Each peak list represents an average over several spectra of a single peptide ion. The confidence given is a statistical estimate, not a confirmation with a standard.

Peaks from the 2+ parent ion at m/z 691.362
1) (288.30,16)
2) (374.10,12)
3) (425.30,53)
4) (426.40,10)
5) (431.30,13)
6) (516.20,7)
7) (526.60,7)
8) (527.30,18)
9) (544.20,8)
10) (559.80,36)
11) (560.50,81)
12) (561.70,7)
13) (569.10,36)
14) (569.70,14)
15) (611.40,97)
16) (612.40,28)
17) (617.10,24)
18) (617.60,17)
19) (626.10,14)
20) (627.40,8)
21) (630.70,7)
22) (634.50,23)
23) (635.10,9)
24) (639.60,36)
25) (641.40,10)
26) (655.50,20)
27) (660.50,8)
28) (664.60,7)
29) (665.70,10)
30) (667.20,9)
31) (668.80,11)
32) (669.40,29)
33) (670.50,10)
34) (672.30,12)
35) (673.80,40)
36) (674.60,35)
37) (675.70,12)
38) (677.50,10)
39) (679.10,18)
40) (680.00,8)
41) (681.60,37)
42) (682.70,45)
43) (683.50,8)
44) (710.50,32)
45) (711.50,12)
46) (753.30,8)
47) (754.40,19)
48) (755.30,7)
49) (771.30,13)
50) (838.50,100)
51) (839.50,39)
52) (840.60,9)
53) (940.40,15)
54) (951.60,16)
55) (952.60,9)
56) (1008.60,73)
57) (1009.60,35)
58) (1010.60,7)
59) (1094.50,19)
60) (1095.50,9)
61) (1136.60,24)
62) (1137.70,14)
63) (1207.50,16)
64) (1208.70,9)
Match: NMQGIQVWHLR
Chance of being right: 99%
PTMs: none
Matched intensity: 60%
Backbone bonds with an ion: 10 of 10
Source protein: Outer membrane protein Slp (slp, P37194)
Residues: 137-147
Stretches of unproven order: none
Interpreted peaks: y2 at 288.30; b3 at 374.10; y3 at 425.30; y3 iso1 at 426.40; b4 at 431.30; a5 at 516.20; b5-NH3 at 527.30; b5 at 544.20; y9++ at 569.10; y4 at 611.40; y4 iso1 at 612.40; y10++ at 634.50; b6 at 672.30; prec-H2O++ at 682.70; y5 at 710.50; y5 iso1 at 711.50; b7-H2O at 753.30; b7-NH3 at 754.40; b7-NH3 iso1 at 755.30; b7 at 771.30; y6 at 838.50; y6 iso1 at 839.50; b8-NH3 at 940.40; y7 at 951.60; y7 iso1 at 952.60; y8 at 1008.60; y8 iso1 at 1009.60; b9 at 1094.50; b9 iso1 at 1095.50; y9 at 1136.60; y9 iso1 at 1137.70; b10 at 1207.50; b10 iso1 at 1208.70

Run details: The material is from Escherichia coli. Ions fragmented via CID. Expect fragment mass errors of up to 0.5 m/z.